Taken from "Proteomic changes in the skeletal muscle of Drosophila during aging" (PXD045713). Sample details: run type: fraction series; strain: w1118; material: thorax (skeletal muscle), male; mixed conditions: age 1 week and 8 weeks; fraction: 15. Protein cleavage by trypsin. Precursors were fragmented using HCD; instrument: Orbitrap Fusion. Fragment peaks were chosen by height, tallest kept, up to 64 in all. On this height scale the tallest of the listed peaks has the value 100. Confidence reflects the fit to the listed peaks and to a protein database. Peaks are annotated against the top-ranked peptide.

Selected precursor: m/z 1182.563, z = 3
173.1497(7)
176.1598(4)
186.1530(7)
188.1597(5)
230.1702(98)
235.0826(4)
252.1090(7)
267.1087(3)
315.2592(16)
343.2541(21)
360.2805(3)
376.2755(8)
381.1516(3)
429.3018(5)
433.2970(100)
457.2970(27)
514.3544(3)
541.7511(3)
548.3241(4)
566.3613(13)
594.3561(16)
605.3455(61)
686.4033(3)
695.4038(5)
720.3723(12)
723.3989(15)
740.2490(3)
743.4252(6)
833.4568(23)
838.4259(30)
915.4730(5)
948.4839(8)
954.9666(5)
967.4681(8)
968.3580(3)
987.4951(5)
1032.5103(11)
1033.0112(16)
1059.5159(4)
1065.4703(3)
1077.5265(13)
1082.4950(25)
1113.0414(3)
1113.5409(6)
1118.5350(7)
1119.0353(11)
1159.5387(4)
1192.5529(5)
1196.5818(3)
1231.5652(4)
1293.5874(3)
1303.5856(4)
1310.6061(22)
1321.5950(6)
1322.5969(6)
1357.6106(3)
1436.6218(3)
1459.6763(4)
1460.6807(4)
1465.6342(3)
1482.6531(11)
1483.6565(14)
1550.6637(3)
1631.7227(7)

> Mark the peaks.
m/z 376.2755: y1 +K[TMT6plex]
m/z 433.2970: y2 +G
m/z 548.3241: y3 +D
m/z 605.3455: y4 +G
m/z 720.3723: y5 +D
m/z 833.4568: y6 +L
m/z 948.4839: y7 +D
m/z 1077.5265: y8 +E
m/z 1192.5529: y9 +D
m/z 1321.5950: y10 +E
m/z 1436.6218: y11 +D
m/z 1550.6637: y12 +N
m/z 1032.5103: y15^2+ +GVK[TMT6plex]
m/z 1118.5350: y17^2+ +GD
m/z 343.2541: b1 +[TMT6plex]-I
m/z 457.2970: b2 +N
m/z 594.3561: b3 +H
m/z 723.3989: b4 +E
m/z 838.4259: b5 +D
m/z 967.4681: b6 +E
m/z 1082.4950: b7 +D
m/z 541.7511: b7^2+
m/z 1310.6061: b9 +LD
m/z 1482.6531: b11 +GD
m/z 1113.0414: b16^2+
m/z 1059.5159: y8-H2O
m/z 1303.5856: y10-H2O
m/z 1065.4703: b7-NH3
m/z 1293.5874: b9-NH3
m/z 1465.6342: b11-NH3
m/z 315.2592: a1
m/z 429.3018: a2
m/z 566.3613: a3
m/z 695.4038: a4
m/z 252.1090: int NH
m/z 267.1087: int HE
m/z 381.1516: int NHE
m/z 514.3544: int GVK[TMT6plex]
m/z 686.4033: int VK[TMT6plex]ND
m/z 230.1702: intact tag
m/z 1033.0112: y15^2+ isotope
m/z 1113.5409: b16^2+ isotope
m/z 1119.0353: y17^2+ isotope
m/z 1322.5969: y10 isotope
m/z 1483.6565: b11 isotope

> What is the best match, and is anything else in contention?
[TMT6plex]-INHEDEDLDGDGVK[TMT6plex]NDEDEDLDGDGK[TMT6plex] (99%)

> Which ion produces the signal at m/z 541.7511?
Ion: b7^2+. m/z: 541.7511. Corresponds to the first 7 residues (INHEDED), charge 2+.

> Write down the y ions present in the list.
y1, y2, y3, y4, y5, y6, y7, y8, y9, y10, y11, y12, y15 and y17.

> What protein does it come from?
RE20510p (tmn, Q8I0D4), residues 227 to 252; the same sequence is also encoded elsewhere (other genes: 1).

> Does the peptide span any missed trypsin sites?
After K14; 1 in total.